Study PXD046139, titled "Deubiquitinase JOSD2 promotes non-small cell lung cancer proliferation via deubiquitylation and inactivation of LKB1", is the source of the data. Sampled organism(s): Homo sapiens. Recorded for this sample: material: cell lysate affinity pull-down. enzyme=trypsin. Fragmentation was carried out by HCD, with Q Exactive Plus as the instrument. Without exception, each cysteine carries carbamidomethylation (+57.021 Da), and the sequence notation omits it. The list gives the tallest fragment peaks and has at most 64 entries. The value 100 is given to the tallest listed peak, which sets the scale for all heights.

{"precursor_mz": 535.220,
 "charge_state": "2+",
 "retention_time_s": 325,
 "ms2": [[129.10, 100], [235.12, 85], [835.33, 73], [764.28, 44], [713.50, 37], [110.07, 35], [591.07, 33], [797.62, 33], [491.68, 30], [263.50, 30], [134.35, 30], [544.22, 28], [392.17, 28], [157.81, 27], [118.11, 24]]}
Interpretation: PHACPDCGR (85%) or none of these (15%)
Theoretical neutral mass: 1068.4229 Da
Intensity explained: 42%
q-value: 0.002
Source protein: Zinc finger protein 771 (ZNF771, Q7L3S4)
Observed mass: 1068.425 Da
Residues the ladder does not order: P1-H2, C4-D6, C7-R9
Fragment ions:
235.12 → b2
835.33 → y7
764.28 → y6
110.07 → H immonium
392.17 → y3